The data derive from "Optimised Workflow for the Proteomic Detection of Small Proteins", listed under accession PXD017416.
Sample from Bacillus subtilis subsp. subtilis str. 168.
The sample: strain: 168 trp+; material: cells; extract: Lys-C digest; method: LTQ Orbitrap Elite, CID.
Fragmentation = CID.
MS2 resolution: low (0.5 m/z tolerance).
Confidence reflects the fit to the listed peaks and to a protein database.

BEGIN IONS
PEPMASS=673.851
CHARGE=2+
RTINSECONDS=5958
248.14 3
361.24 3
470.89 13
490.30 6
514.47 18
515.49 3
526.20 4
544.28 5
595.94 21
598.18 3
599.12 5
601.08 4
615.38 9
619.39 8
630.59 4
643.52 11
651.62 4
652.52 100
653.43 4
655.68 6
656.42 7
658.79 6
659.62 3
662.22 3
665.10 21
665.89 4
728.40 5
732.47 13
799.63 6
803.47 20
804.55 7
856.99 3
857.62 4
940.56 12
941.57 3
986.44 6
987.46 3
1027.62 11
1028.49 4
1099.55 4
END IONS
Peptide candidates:
1. [+43.0058]-LYSHAIEEITK, 0.90
Modified residues: carbamylation on the N-terminus; Elemental formula: C60H95N15O20; Theoretical neutral mass: 1345.6878 Da; Protein's organism: Bacillus subtilis; Neutral mass: 1345.687 Da
Identified fragments: 248.14 -> y2, 361.24 -> y3, 470.89 -> y8(2+), 490.30 -> y4, 514.47 -> y9(2+), 526.20 -> b4-18, 544.28 -> b4, 595.94 -> y10(2+), 615.38 -> b5, 619.39 -> y5, 665.10 -> parent-18(2+), 728.40 -> b6, 732.47 -> y6, 803.47 -> y7, 804.55 -> y7 isotope, 940.56 -> y8, 941.57 -> y8 isotope, 986.44 -> b8, 987.46 -> b8 isotope, 1027.62 -> y9, 1028.49 -> y9 isotope, 1099.55 -> b9